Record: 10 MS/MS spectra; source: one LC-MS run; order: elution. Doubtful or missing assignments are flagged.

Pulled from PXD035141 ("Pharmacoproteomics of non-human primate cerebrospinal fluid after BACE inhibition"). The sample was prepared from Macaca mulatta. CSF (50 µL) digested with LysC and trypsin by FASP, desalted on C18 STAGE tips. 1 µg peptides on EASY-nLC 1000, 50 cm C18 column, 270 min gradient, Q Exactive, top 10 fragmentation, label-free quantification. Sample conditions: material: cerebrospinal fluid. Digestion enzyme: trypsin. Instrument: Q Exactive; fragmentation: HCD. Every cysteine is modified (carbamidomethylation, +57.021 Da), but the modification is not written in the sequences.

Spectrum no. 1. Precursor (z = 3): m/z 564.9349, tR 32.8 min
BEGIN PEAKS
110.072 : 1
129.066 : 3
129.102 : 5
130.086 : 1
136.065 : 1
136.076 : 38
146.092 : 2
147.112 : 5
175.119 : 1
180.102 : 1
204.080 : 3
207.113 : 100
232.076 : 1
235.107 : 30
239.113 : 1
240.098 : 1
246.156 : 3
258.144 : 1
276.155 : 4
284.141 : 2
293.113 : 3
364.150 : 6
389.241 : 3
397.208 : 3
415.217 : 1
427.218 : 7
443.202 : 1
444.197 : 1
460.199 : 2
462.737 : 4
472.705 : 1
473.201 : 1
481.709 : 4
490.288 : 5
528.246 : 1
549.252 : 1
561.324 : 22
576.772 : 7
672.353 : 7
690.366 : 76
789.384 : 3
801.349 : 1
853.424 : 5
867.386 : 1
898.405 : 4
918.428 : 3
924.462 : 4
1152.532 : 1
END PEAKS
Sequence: QQPWPHEGASSSQPR with an M+1 precursor
Assignment confidence: good, 90%
Neutral mass: 1691.783 Da (M+1 peak)
Marked peaks:
110.07  imm(H)
175.12  y1
239.11  b2-H2O
240.10  b2-NH3
443.20  b7-H2O++
528.25  y10++
576.77  y11++
789.38  y8
918.43  y9
1152.53  y11

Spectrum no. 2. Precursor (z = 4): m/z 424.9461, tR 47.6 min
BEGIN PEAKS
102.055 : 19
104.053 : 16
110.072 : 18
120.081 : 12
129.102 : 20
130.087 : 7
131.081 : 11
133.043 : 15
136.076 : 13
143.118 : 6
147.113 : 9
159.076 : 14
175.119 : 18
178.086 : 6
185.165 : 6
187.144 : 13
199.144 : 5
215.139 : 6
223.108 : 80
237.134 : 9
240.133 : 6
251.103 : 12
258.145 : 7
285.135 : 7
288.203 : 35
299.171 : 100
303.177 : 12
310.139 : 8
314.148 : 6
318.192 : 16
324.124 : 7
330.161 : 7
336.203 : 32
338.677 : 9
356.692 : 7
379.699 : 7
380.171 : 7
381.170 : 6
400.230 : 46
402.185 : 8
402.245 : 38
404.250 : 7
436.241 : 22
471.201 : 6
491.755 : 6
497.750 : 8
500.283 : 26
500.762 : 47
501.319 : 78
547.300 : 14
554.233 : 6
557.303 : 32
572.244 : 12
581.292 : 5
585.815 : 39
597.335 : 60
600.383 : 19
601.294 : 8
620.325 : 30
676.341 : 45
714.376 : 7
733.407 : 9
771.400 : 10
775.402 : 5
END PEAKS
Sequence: TFHADMCTLSEKEK
Assignment confidence: good, 90%
Mass error: -2.6 ppm | Neutral mass: 1695.755 Da
Marked peaks:
102.06  imm(E)
104.05  imm(M)
110.07  imm(H)
120.08  imm(F)
129.10  y1-H2O
130.09  y1-NH3
133.04  imm(C(cam))
147.11  y1
258.15  y2-H2O
404.25  y3
497.75  y8++
554.23  b5-H2O
572.24  b5
620.33  y5
733.41  y6

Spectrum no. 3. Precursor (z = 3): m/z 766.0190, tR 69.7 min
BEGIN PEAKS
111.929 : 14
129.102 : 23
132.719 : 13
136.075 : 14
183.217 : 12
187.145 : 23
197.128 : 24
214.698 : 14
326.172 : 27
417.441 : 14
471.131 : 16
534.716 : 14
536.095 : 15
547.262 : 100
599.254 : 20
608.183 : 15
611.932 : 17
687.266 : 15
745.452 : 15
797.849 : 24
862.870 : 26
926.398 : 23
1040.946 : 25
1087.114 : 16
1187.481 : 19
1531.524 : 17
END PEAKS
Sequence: ITEVQEEQEDPYLNDRCR with an M+2 precursor
Assignment confidence: tentative, 60%
Neutral mass: 2295.035 Da (M+2 peak)
Marked peaks:
136.08  imm(Y)
187.15  a2
197.13  b2-H2O
326.17  b3-H2O
547.26  y8++
797.85  y12++
926.40  y14++

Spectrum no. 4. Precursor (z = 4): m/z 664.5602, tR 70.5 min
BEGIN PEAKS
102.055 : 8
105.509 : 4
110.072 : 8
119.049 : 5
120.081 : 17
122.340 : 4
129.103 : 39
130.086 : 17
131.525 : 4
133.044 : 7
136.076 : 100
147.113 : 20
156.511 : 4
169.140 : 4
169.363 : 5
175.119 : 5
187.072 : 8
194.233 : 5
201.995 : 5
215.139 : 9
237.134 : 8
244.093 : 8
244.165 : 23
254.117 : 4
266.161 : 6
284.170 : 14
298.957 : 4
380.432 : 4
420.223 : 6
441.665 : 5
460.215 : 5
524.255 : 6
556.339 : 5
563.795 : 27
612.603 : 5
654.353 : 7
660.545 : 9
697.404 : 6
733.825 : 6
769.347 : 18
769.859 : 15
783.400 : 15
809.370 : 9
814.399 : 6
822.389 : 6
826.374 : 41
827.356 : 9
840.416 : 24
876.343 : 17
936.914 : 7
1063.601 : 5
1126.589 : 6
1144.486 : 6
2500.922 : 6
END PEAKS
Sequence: KDEGLYECRVTDANYGELQEHK with an M+1 precursor
Assignment confidence: good, 90%
Neutral mass: 2654.212 Da (M+1 peak)
Marked peaks:
102.06  imm(E)
110.07  imm(H)
129.10  y1-H2O
130.09  y1-NH3
133.04  imm(C(cam))
136.08  imm(Y)
147.11  y1
187.07  internal EG
266.16  y2-H2O
284.17  y2
654.35  y5
733.83  b12++
769.35  b13++
783.40  y6
826.37  b14++
840.42  y7

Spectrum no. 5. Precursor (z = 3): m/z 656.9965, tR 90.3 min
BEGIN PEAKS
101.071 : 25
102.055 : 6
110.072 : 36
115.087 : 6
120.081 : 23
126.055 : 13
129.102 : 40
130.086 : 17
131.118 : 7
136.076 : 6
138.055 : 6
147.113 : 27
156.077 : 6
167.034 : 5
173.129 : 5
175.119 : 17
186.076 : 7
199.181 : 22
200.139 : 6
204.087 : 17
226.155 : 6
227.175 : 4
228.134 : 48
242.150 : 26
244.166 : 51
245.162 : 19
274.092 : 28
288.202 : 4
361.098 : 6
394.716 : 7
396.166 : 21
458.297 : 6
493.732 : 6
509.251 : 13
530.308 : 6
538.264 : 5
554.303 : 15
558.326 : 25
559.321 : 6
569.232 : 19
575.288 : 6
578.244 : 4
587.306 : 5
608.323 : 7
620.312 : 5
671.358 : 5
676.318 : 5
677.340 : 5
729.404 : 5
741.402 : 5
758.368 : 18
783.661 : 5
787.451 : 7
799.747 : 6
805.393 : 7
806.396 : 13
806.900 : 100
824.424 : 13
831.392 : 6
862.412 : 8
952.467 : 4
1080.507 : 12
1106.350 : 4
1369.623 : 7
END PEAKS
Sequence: GGLQPPDSKDADTPMTLPK with an M+1 precursor
Assignment confidence: good, 90%
Neutral mass: 1967.968 Da (M+1 peak)
Marked peaks:
101.07  imm(Q)
129.10  y1-H2O
130.09  y1-NH3
147.11  y1
200.14  a3
226.16  y2-H2O
228.13  b3
244.17  y2
458.30  y4
758.37  y14++
806.90  y15++
862.41  y16-NH3++

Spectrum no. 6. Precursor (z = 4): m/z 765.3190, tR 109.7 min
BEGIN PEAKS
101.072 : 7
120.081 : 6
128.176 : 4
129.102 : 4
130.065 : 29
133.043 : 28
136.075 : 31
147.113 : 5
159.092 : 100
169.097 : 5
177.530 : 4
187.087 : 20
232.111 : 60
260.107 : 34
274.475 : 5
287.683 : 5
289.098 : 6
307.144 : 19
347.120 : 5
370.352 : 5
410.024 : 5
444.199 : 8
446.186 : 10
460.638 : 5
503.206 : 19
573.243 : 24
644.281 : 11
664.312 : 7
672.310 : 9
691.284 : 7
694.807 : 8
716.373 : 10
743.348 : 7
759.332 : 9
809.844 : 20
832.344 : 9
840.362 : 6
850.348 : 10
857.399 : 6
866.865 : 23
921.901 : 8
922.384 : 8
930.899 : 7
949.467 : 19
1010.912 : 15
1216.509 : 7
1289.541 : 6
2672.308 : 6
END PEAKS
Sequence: CVWGPSYWCQNTETAAQCNAVEHCK with an M+2 precursor
Assignment confidence: firm, 99%
Neutral mass: 3057.247 Da (M+2 peak)
Marked peaks:
101.07  imm(Q)
129.10  y1-H2O
133.04  a1
136.08  imm(Y)
147.11  y1
159.09  imm(W)
232.11  a2
260.11  b2
289.10  internal CQ
307.14  y2
444.20  y3
446.19  b3
503.21  b4
573.24  y4
644.28  y11++
672.31  y5
694.81  y12++
743.35  y6
759.33  y13++
809.84  y14++
832.34  b7-H2O
840.36  y7-NH3
850.35  b7
857.40  y7
866.87  y15++
921.90  y16-H2O++
922.38  y16-NH3++
930.90  y16++
1010.91  y17++
1216.51  y10

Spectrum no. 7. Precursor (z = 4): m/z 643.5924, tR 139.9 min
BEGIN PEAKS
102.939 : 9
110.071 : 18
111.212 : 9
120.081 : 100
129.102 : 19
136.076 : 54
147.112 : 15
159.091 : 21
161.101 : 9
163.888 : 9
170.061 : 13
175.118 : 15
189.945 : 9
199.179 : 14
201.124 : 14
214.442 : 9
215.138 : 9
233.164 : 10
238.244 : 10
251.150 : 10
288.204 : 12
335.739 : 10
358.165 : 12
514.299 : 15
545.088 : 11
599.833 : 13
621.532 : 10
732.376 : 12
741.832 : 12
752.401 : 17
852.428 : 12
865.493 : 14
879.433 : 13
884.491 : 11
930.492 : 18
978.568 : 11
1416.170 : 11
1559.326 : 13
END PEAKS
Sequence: LGIHGYAFAITNNGYILTHPELR with an M+1 precursor
Assignment confidence: tentative, 50%
Other candidates: LGIHGYAFAITNN[Deamidated]GYILTHPELR (speculative, 35%)
Neutral mass: 2570.340 Da (M+1 peak)
Marked peaks, assuming the first:
110.07  imm(H)
120.08  imm(F)
136.08  imm(Y)
175.12  y1
215.14  internal IT
251.15  internal IH
288.20  y2
514.30  y4
599.83  y10++
752.40  y6
865.49  y7
930.49  b9
978.57  y8

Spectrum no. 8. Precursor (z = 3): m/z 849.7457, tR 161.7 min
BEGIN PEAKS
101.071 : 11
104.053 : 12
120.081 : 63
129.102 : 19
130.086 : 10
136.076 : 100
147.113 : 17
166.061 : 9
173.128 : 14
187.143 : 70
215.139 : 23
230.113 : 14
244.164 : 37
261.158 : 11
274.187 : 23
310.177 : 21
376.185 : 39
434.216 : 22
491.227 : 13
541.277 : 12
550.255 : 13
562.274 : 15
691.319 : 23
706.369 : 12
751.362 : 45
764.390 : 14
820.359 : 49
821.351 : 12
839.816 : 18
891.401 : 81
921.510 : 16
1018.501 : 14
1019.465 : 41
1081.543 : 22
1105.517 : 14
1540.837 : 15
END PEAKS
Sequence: TLPVHMQIFLDMTQAEEQCRV with an M+1 precursor
Assignment confidence: good, 90%
Neutral mass: 2546.215 Da (M+1 peak)
Marked peaks:
101.07  imm(Q)
104.05  imm(M)
120.08  imm(F)
187.14  a2
215.14  b2
230.11  internal TQ
261.16  internal IF
274.19  y2
376.19  internal FLD
434.22  y3
562.27  y4
691.32  y5
706.37  internal PVHMQI
764.39  b13++
820.36  y6
891.40  y7
1019.47  y8

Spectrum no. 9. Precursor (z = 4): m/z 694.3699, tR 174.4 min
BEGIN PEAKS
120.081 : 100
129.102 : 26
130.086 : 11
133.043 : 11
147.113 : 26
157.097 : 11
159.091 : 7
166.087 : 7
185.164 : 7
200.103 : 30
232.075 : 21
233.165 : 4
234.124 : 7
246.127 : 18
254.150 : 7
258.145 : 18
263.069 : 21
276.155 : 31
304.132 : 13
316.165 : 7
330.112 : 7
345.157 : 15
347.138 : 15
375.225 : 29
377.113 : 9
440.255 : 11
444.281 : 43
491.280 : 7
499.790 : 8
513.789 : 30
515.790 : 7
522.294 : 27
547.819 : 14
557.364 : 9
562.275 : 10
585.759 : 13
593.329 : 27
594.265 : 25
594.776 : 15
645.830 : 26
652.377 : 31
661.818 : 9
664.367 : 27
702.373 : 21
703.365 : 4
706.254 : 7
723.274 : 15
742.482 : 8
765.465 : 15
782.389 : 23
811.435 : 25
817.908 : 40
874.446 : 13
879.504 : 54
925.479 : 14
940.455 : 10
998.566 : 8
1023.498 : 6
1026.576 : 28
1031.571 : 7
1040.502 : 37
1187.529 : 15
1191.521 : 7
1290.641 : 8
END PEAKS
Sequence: LVRPADINFLACIMECQGKLPSLK with an M+1 precursor
Assignment confidence: firm, 99%
Neutral mass: 2773.450 Da (M+1 peak)
Marked peaks:
120.08  imm(F)
129.10  y1-H2O
130.09  y1-NH3
133.04  imm(C(cam))
147.11  y1
185.16  a2
232.08  internal AC
345.16  internal LAC
440.26  b8++
444.28  y4
513.79  b9++
515.79  y9++
557.36  y5
645.83  y11++
652.38  b6
702.37  y12++
742.48  y7
765.47  b7
782.39  y13++
817.91  y14++
874.45  y15++
879.50  b8
1026.58  b9
1290.64  y11

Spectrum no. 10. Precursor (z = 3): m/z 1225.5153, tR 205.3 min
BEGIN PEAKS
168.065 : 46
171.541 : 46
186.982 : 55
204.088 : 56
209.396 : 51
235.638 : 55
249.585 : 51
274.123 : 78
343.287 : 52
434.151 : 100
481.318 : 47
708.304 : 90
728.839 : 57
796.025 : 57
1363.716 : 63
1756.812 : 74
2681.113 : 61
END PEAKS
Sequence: CLCLPGYGGDLCDVGLSFCNPGWDAFQGSCYK with an M+1 precursor
Assignment confidence: tentative, 55%
Neutral mass: 3673.524 Da (M+1 peak)
Marked peaks:
274.12  b2
434.15  b3
708.30  y12++